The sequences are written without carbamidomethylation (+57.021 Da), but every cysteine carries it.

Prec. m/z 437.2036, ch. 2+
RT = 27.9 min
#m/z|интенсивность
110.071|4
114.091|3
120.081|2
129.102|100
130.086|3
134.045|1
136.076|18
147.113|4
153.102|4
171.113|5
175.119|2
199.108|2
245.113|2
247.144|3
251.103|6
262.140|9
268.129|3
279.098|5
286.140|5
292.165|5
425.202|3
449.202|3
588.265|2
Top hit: LGDYDYK (prob. 95%)
Modified residues: none | Molecular formula: C40H56N8O14 | Theoretical neutral mass: 872.3916 Da | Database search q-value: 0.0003 | Precursor neutral mass: 872.393 Da | Peptide ends: one end was not made by the enzyme
Peak labels: 147.113 y1 | 425.202 y3 | 588.265 y4 | 171.113 b2 | 286.140 b3 | 449.202 b4 | 129.102 y1-18 | 130.086 y1-17 | 292.165 y2-18 | 153.102 b2-18 | 268.129 b3-18 | 136.076 Y immonium

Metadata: The sample analysed here came from Equus caballus. Sample conditions: material: synovial fluid; extract: ProteoMiner depleted. The enzyme used for digestion was trypsin. Mass spectrometer: Q Exactive.